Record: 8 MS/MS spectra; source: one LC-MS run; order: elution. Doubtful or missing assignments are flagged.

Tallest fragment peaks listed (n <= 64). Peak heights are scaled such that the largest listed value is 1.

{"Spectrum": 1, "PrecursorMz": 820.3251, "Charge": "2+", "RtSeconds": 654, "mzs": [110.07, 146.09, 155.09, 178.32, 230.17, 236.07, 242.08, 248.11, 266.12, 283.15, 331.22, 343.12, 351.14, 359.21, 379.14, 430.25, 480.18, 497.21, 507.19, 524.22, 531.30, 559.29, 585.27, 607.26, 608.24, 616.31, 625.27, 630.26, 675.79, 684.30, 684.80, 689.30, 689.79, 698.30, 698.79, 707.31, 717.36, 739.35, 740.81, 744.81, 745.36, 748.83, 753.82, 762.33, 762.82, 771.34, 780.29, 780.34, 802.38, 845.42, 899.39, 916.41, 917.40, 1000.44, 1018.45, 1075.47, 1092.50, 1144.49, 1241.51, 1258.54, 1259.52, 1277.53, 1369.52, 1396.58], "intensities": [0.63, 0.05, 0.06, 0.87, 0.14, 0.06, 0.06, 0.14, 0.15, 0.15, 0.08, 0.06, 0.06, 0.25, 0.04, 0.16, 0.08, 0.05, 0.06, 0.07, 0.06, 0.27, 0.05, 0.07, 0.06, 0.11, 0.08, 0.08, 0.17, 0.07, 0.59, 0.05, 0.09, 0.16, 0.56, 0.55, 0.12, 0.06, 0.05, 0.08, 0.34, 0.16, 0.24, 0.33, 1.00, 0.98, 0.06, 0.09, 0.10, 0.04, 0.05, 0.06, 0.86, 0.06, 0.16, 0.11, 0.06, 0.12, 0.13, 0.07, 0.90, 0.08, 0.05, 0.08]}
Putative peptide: (tmt)-EAEGEGNTGS(ph)DHQ (fairly high, 90%); or (tmt)-EAEGEGNT(ph)GSDHQ (very low, 10%)
Chemical formula: C58[13C]4H96N18[15N]O31P
Share of listed intensity explained: 30%
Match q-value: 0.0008
Taxon: Mus musculus
Observed mass: 1638.636 Da
Specificity: one end was not made by the enzyme
Explained peaks (first sequence): b1 +(tmt)-E = 359.21, b2 +A = 430.25, b3 +E = 559.29, b4 +G = 616.31, b5 +E = 745.36, b6 +G = 802.38, b7 +N = 916.41, y2-H2O = 266.12, b7-NH3 = 899.39, b8-NH3 = 1000.44, b11-H3PO4 = 1258.54, b12-H3PO4++ = 698.30, a1 = 331.22, a3 = 531.30, a5 = 717.36, p-H3PO4++ = 771.34, H immonium = 110.07, whole tag = 230.17

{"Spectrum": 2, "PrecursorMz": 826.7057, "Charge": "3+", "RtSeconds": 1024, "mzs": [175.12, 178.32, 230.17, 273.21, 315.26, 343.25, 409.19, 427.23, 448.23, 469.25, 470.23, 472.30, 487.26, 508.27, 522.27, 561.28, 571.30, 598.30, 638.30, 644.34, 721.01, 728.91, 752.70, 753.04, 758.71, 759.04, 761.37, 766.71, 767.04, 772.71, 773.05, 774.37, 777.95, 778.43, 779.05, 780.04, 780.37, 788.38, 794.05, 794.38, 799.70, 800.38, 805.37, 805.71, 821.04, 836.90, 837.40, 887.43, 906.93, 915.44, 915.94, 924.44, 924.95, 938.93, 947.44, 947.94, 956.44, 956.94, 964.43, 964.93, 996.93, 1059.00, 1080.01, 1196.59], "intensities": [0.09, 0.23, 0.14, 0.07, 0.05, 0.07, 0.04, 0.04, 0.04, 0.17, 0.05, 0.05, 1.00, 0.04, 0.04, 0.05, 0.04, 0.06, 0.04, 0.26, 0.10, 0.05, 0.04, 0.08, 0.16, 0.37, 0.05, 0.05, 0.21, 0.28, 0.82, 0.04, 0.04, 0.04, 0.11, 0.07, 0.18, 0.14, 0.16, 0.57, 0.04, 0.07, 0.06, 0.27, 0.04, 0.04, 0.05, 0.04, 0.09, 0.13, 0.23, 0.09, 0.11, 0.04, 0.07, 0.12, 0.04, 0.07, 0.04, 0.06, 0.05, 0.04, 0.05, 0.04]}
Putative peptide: (tmt)-LQ(deam)GDGGERM(ox)S(ph)PEHRDPGSAR (medium, 70%)
Observed mass: 2477.095 Da
Explained peaks: y1 +R = 175.12, y5 = 487.26, y8++ +HRD = 448.23, y10++ +PE = 561.28, b1 +(tmt)-L = 343.25, b2 +Q(deam) = 472.30, b4 +GD = 644.34, b7 +GGE = 887.43, b8++ +R = 522.27, y5-H2O = 469.25, y5-NH3 = 470.23, b15-H3PO4++ = 947.44, a1 = 315.26, p-H3PO4+++ = 794.05, p-CH4SO+++ = 805.37, p-NH3+++ = 821.04, internal HRD = 409.19, whole tag = 230.17, b15-H3PO4++ M+1 = 947.94

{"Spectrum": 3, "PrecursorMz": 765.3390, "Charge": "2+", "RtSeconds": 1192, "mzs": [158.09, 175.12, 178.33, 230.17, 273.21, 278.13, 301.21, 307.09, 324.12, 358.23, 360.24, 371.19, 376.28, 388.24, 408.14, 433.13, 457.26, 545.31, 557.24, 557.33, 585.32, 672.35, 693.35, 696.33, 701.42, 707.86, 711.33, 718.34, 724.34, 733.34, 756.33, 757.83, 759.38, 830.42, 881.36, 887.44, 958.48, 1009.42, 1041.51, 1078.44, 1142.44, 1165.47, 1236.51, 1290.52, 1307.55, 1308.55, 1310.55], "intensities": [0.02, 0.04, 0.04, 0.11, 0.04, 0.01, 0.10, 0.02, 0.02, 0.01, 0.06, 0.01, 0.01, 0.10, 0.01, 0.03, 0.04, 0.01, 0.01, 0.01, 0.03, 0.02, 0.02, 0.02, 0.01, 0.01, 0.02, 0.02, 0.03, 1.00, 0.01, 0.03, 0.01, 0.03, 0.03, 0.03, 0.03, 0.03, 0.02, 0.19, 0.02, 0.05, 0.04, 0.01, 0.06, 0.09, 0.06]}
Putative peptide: (tmt)-ASS(-h2o)QSSAGAM(ox)TC(mmts)R (medium, 65%); or (tmt)-ASSQS(-h2o)SAGAM(ox)TC(mmts)R (very low, 15%); or (tmt)-ASSQSS(-h2o)AGAM(ox)TC(mmts)R (very low, 10%)
Taxon: Mus musculus
Observed mass: 1528.663 Da
Explained peaks (first sequence): y1 +R = 175.12, y2 +C(mmts) = 324.12, y11 = 1142.44, b1 +(tmt)-A = 301.21, b2 +S = 388.24, b3 +S(-h2o) = 457.26, b4 +Q = 585.32, b5 +S = 672.35, b6 +S = 759.38, b7 +A = 830.42, b8 +G = 887.44, b9 +A = 958.48, y1-NH3 = 158.09, y2-NH3 = 307.09, y3-NH3 = 408.14, y9-CH4SO = 881.36, y10-CH4SO = 1009.42, y11-CH4SO = 1078.44, y12-CH4SO = 1165.47, b10-CH4SO = 1041.51, a1 = 273.21, a2 = 360.24, a4 = 557.33, p-CH4SO++ = 733.34, p-H2O++ = 756.33, whole tag = 230.17

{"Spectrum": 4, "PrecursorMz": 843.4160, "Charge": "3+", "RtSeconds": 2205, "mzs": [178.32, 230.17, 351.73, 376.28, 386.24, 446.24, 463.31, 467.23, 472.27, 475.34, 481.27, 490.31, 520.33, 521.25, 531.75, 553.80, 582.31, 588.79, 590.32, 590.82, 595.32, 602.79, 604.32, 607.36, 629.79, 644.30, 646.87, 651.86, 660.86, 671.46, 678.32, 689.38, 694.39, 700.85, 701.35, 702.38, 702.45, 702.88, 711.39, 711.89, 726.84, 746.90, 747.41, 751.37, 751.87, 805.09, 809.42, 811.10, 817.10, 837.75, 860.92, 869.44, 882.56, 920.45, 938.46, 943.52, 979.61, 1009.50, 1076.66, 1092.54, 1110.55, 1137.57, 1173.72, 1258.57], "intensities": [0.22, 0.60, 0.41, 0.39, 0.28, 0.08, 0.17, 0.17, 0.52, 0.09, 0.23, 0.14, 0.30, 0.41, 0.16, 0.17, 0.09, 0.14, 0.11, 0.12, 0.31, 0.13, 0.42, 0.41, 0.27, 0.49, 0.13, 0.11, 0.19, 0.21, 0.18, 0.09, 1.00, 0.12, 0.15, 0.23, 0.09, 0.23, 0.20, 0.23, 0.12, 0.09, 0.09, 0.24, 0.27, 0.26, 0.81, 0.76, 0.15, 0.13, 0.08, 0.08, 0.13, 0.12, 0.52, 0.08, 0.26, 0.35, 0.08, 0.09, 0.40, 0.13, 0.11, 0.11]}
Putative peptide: (tmt)-K(tmt)DS(ph)GDYTITAENSSGSK(tmt) at M+1 (low, 60%)
Observed mass: 2527.226 Da (M+1 peak)
Explained peaks: y1 +K(tmt) = 376.28, y2 +S = 463.31, y3 +G = 520.33, y4 +S = 607.36, y5 +S = 694.39, b2 +(tmt)-K(tmt)D = 702.45, b2++ = 351.73, b5++ +S(ph)GD = 521.25, b6++ +Y = 602.79, y7-NH3 = 920.45, y9-NH3 = 1092.54, b3-H3PO4++ = 386.24, b5-H3PO4 = 943.52, b5-H3PO4++ = 472.27, b6-H3PO4++ = 553.80, b7-H3PO4++ = 604.32, b7-H2O++ = 644.30, b8-H3PO4++ = 660.86, b8-H2O++ = 700.85, b9-H3PO4++ = 711.39, b9-H2O++ = 751.37, b10-H3PO4++ = 746.90, whole tag = 230.17, b8-H2O++ M+1 = 701.35, b9-H3PO4++ M+1 = 711.89, b10-H3PO4++ M+1 = 747.41, b9-H2O++ M+1 = 751.87

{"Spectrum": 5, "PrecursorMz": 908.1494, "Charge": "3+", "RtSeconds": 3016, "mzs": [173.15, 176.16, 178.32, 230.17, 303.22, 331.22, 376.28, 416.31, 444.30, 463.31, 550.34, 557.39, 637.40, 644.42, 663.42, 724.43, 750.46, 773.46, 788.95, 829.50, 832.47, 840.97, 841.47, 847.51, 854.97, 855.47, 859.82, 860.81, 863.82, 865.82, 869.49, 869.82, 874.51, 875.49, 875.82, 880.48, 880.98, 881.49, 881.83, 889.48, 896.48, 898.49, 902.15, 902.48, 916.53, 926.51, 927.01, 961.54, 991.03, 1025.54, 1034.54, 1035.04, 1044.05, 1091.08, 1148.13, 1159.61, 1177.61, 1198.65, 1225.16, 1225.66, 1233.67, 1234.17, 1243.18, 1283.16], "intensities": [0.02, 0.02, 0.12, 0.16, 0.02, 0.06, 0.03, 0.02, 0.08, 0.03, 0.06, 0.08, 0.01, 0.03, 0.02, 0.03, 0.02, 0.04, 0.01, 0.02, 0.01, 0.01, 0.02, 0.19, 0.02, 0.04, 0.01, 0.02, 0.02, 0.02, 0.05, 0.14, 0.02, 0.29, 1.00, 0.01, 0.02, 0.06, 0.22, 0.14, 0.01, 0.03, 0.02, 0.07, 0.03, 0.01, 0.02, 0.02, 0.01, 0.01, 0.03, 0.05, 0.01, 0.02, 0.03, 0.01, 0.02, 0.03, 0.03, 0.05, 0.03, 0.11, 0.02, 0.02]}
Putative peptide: (tmt)-TLLSETSSQ(deam)S(ph)SK(tmt)SPSLSSK(tmt) (fairly high, 90%)
Chemical formula: C104[13C]12H200N24[15N]3O44P
Share of listed intensity explained: 44%
Taxon: Mus musculus
Observed mass: 2721.426 Da
Explained peaks: y1 +K(tmt) = 376.28, y2 +S = 463.31, y3 +S = 550.34, y4 +L = 663.42, y5 +S = 750.46, y6 +P = 847.51, b1 +(tmt)-T = 331.22, b2 +L = 444.30, b3 +L = 557.39, b4 +S = 644.42, b5 +E = 773.46, b6 +T = 874.51, b7 +S = 961.54, b9 +SQ(deam) = 1177.61, y6-H2O = 829.50, y7-H2O = 916.53, y8-H2O++ = 637.40, y10-H3PO4++ = 724.43, y11-H3PO4++ = 788.95, y12-H3PO4++ = 832.47, y14-H3PO4++ = 926.51, y15-H3PO4++ = 991.03, y16-H3PO4++ = 1034.54, y17-H3PO4++ = 1091.08, b9-H2O = 1159.61, b13-H3PO4++ = 889.48, a1 = 303.22, a2 = 416.31, p-H3PO4+++ = 875.49, p-H2O+++ = 902.15, p-NH3+++ = 902.48, whole tag = 230.17, y14-H3PO4++ M+1 = 927.01, y16-H3PO4++ M+1 = 1035.04

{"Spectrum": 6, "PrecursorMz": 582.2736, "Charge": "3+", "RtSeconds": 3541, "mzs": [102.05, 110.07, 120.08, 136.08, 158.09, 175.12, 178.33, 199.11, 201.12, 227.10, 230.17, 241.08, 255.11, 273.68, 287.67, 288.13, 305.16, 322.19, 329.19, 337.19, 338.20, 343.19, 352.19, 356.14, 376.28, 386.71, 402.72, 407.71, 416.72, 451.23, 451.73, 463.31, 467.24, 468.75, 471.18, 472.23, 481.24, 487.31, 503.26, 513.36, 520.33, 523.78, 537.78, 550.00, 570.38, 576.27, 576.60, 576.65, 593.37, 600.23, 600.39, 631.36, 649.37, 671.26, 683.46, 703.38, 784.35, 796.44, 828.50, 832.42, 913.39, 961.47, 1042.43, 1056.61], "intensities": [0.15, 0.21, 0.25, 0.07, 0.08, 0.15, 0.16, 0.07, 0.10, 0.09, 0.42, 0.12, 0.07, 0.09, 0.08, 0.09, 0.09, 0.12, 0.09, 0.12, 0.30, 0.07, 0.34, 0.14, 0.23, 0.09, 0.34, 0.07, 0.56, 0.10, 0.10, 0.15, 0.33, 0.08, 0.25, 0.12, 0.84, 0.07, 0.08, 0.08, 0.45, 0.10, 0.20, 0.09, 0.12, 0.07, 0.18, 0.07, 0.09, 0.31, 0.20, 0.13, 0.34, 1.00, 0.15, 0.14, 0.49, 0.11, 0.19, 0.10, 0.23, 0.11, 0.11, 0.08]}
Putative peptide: (tmt)-GK(lac)SEEELAEC(mmts)FR (medium, 70%)
Observed mass: 1743.799 Da
Explained peaks: y1 +R = 175.12, y2 +F = 322.19, y3 +C(mmts) = 471.18, y4 +E = 600.23, y5 +A = 671.26, y6 +L = 784.35, y7 +E = 913.39, y8 +E = 1042.43, b2 +(tmt)-GK(lac) = 487.31, b3++ +S = 287.67, b4 +E = 703.38, b4++ = 352.19, b5 +E = 832.42, b5++ = 416.72, b6 +E = 961.47, b6++ = 481.24, b7++ +L = 537.78, y1-NH3 = 158.09, y2-NH3 = 305.16, b4-H2O++ = 343.19, b5-H2O++ = 407.71, b6-H2O++ = 472.23, p-H2O+++ = 576.27, E immonium = 102.05, F immonium = 120.08, whole tag = 230.17

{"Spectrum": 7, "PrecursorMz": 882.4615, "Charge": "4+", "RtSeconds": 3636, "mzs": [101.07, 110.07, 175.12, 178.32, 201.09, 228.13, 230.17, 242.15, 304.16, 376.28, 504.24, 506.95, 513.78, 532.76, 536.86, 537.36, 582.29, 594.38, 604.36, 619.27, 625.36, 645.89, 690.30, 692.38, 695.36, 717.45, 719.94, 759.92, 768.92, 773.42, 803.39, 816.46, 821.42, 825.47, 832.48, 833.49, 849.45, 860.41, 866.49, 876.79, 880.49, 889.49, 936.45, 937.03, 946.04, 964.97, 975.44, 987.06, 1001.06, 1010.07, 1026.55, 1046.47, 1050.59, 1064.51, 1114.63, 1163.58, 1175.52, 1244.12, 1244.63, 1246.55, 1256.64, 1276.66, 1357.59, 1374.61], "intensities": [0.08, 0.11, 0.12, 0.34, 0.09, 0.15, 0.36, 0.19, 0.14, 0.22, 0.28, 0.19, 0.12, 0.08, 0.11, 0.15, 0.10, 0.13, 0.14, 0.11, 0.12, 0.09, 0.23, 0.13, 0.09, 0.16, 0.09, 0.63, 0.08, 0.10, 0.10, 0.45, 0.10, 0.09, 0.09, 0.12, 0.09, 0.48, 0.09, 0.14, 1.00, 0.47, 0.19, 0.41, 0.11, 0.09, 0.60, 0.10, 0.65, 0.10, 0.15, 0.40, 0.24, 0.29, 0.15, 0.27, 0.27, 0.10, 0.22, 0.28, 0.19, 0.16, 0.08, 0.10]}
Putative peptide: (tmt)-FT(ph)PVK(tmt)IEGYEDQVLITEHGDLGNGK(tmt) (low, 50%); or (tmt)-FTPVK(tmt)IEGY(ph)EDQVLITEHGDLGNGK(tmt) (low, 40%)
Taxon: Mus musculus
Observed mass: 3525.817 Da
Explained peaks (first sequence): y1 +K(tmt) = 376.28, y4 +GNG = 604.36, y5 +L = 717.45, y6 +D = 832.48, y7 +G = 889.49, y8 +H = 1026.55, y8++ = 513.78, y10 +TE = 1256.64, b12-NH3++ = 964.97, Q immonium = 101.07, H immonium = 110.07, whole tag = 230.17

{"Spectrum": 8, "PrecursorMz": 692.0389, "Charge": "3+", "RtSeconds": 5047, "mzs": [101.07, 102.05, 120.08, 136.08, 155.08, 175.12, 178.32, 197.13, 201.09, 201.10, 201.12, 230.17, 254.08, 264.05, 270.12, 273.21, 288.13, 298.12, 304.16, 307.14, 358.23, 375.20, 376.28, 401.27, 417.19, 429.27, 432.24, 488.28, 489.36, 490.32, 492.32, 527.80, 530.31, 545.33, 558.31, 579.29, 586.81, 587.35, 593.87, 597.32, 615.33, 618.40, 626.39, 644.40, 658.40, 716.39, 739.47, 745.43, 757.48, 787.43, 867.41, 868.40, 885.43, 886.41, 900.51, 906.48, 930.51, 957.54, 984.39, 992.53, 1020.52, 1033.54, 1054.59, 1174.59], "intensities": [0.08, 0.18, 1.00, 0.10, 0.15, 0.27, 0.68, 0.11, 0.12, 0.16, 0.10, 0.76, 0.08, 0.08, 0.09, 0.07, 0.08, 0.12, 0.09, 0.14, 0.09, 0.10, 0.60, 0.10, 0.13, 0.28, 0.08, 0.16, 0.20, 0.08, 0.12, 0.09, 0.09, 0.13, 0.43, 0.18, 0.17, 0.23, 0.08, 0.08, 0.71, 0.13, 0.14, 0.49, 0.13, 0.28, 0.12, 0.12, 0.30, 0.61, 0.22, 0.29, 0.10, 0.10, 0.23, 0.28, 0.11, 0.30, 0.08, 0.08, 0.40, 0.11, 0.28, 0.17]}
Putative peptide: (tmt)-W(ox)LVLC(mmts)NPGLAEVIAER (fairly high, 90%)
Chemical formula: C90[13C]4H153N22[15N]O25S2
Share of listed intensity explained: 42%
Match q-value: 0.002
Taxon: Mus musculus
Observed mass: 2073.095 Da
Explained peaks: y1 +R = 175.12, y2 +E = 304.16, y3 +A = 375.20, y4 +I = 488.28, y5 +V = 587.35, y6 +E = 716.39, y7 +A = 787.43, y8 +L = 900.51, y9 +G = 957.54, y10 +P = 1054.59, y10++ = 527.80, b1 +(tmt)-W(ox) = 432.24, b2 +L = 545.33, b3 +V = 644.40, b4 +L = 757.48, b5 +C(mmts) = 906.48, b6 +N = 1020.52, b8 +PG = 1174.59, b3-H2O = 626.39, b4-H2O = 739.47, a6 = 992.53, E immonium = 102.05, whole tag = 230.17

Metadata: Origin (species): Mus musculus. The sample: strain: C57BL/6J; material: quadriceps muscle; extract: TiO2 phosphopeptide enrichment (acetyl-lysine flow-through); sex: female; mixed groups: young, aged, aged + Corylin, pooled reference. Digestion was done with trypsin. Measurements were performed with Orbitrap Fusion Lumos as the instrument.